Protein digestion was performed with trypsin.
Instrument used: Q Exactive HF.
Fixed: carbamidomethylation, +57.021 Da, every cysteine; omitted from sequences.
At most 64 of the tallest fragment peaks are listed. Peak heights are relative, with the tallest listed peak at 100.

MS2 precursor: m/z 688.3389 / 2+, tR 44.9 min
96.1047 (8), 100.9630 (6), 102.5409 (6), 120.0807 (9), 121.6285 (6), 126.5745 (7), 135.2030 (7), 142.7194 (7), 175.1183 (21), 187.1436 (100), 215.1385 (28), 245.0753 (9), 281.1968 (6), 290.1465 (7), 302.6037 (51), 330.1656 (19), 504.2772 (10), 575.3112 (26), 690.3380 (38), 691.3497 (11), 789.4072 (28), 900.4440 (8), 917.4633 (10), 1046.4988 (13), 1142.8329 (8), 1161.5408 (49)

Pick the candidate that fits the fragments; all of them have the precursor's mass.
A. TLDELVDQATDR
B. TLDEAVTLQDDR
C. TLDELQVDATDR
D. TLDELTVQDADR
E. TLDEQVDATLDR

E, TLDEQVDATLDR. b and y ions with a match: 7 for A, 7 for B, 7 for C, 7 for D and 11 for E.

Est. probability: 99%
Labelled peaks: 175.12 is y1; 187.14 is a2; 215.14 is b2; 245.08 is int DE; 290.15 is y2; 330.17 is b3; 504.28 is y4; 575.31 is y5; 690.34 is y6; 789.41 is y7; 900.44 is y8-NH3; 917.46 is y8; 1046.50 is y9; 1161.54 is y10